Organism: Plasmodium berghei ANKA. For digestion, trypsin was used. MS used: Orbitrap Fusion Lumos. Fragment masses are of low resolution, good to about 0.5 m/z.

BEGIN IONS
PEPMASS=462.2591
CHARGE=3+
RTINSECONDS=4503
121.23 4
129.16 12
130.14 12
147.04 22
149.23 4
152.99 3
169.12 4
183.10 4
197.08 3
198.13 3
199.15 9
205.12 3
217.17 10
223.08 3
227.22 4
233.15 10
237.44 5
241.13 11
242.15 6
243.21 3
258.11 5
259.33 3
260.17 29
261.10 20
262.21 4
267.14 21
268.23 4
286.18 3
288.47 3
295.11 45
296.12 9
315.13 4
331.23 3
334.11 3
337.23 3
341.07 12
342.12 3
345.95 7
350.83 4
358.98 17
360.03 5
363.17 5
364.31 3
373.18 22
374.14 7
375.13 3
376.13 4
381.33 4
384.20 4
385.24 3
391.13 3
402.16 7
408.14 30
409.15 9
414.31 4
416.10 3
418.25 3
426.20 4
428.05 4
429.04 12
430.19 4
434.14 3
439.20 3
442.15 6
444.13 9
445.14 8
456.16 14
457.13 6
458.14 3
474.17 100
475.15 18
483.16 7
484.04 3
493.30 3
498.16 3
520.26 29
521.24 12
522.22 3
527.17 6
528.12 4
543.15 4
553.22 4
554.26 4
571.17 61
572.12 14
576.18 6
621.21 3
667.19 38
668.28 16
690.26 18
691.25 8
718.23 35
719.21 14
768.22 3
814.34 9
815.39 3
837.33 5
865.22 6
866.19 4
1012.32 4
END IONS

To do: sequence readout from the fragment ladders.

The precursor ion (m/z 462.2591, charge 3+) has a neutral mass of 1383.755 Da.

y ladder, starting at 19.018 for water plus a proton, read from the C-terminus:
y1 147.04: +128.02 = K/Q
y2 260.17: +113.13 = L/I
y3 373.18: +113.01 = L/I
y4 520.26: +147.08 = F
y5 667.19: +146.93 = F
y6 814.34: +147.15 = F
Subtract the last y ion from the whole peptide (MH+): 570.42 = residues not identified by this step

From the N-terminus, the b series, with one proton (1.007) as its origin:
b2 258.11: +257.10 = perhaps A + W, or C(+57.02) + P, or E + K/Q, or R + T (order unknown)
b3 358.98: +100.87 = T
b4 474.17: +115.19 = D
b5 571.17: +97.00 = P
b6 718.23: +147.06 = F
b8 1012.32: +294.09 = perhaps F + F, or F + M(+15.99), or M + Y, or M(+15.99) + M(+15.99) (order unknown)
The last b ion falls 354.43 short of MH+ minus water, which corresponds to residues not identified by this step

Partial sequence: [257.10]TDPFFFLL(K/Q). L is written for L/I.

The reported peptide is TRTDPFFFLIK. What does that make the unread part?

TR accounts for the 257.10 gap (calc. 257.149).
The peptide's calculated mass is 1383.755 Da.

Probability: 0.99
Explained peaks: 474.17 -> b4, 571.17 -> b5, 667.19 -> y5, 718.23 -> b6, 408.14 -> y6²⁺, 260.17 -> y2, 520.26 -> y4, 147.04 -> y1, 373.18 -> y3, 475.15 -> b4 isotope, 358.98 -> b3, 668.28 -> y5 isotope, 719.21 -> b6 isotope, 572.12 -> b5 isotope, 341.07 -> b3-H2O, 521.24 -> y4 isotope, 241.13 -> b2-NH3, 814.34 -> y6, 374.14 -> y3 isotope, 258.11 -> b2, 360.03 -> b3 isotope, 1012.32 -> b8, 553.22 -> b5-H2O, 815.39 -> y6 isotope, 334.11 -> y5²⁺